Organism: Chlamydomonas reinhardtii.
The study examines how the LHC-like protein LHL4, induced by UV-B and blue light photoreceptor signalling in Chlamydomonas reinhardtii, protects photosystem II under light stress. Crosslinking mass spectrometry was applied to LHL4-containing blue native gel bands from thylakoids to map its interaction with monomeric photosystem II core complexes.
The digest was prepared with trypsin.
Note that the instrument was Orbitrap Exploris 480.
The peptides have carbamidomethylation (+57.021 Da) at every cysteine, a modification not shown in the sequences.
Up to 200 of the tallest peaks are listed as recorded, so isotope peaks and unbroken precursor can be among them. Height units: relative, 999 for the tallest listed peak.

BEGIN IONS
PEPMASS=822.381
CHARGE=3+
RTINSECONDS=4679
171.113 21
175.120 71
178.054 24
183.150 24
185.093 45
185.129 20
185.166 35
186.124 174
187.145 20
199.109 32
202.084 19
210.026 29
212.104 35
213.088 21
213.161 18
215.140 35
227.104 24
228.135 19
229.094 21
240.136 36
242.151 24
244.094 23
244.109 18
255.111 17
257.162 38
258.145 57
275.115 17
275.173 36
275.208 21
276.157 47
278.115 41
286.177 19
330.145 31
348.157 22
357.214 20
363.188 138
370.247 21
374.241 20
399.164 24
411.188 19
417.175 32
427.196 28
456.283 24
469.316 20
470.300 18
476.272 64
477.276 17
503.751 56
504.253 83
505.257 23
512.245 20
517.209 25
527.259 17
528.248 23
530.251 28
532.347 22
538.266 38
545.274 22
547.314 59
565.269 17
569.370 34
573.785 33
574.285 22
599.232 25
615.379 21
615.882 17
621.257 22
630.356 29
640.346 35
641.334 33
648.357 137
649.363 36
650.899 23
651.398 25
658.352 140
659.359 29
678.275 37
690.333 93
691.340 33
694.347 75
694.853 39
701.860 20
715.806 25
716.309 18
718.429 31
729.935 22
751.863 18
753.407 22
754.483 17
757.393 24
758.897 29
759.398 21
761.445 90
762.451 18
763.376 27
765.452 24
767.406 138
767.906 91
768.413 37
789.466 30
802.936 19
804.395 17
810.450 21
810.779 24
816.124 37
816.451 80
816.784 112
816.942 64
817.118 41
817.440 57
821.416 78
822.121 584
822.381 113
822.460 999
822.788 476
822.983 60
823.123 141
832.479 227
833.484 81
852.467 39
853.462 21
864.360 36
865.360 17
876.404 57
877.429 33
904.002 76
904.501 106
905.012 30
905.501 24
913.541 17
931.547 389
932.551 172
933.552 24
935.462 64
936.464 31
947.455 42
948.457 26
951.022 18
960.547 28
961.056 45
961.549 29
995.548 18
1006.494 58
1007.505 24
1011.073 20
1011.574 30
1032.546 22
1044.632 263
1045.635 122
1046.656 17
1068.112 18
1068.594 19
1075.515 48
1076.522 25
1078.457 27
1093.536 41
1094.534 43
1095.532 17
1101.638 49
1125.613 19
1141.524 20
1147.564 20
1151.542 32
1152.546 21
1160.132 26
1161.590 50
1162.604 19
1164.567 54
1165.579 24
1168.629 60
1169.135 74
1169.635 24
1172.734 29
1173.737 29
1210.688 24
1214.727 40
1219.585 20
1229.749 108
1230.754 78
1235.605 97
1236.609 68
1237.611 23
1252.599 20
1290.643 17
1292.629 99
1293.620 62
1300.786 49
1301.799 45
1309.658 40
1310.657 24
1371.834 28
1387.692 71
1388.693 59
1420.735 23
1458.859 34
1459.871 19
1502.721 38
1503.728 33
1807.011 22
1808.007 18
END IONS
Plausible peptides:
  SPYSDAGWVDPEEQDAWSGLKK (probable)
Modified residues: none; Elemental formula: C110H157N27O38; Monoisotopic mass: 2464.1183 Da; Matched intensity: 10%; Backbone bonds with an ion: 15 of 21; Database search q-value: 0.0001; Source protein: Uncharacterized protein (CHLRE_08g360950v5, A0A2K3DGG7); Order not fixed by the main ion series: S1-P2, S4-A6, S18-L20
Explained peaks: 275.208 -> y2; 532.347 -> y5; 718.429 -> y6; 789.466 -> y7; 904.501 -> y8; 1032.546 -> y9; 1161.590 -> y10; 1290.643 -> y11; 1387.692 -> y12; 694.347 -> y12++; 1502.721 -> y13; 751.863 -> y13++; 185.093 -> b2; 348.157 -> b3; 621.257 -> b6; 678.275 -> b7; 864.360 -> b8; 1078.457 -> b10; 330.145 -> b3-H2O; 417.175 -> b4-H2O; 822.381 -> p+++; 694.853 -> y12++ isotope; 865.360 -> b8 isotope; 905.501 -> y8 isotope; 1388.693 -> y12 isotope; 1503.728 -> y13 isotope
Probably mixed in: KSNNTIYNASAAGKIVAITALSEK/3 at m/z 822.12, with 276.157 -> y2; 363.188 -> y3; 476.272 -> y4; 545.274 -> b5; 547.314 -> y5; 648.357 -> y6; 658.352 -> b6; 761.445 -> y7; 821.416 -> b7; 832.479 -> y8; 931.547 -> y9; 935.462 -> b8; 1006.494 -> b9; 1044.632 -> y10; 1093.536 -> b10; 1164.567 -> b11; 1172.734 -> y11; 1229.749 -> y12; 1235.605 -> b12; 1292.629 -> b13; 1300.786 -> y13; 1371.834 -> y14; 1458.859 -> y15; 1807.011 -> y18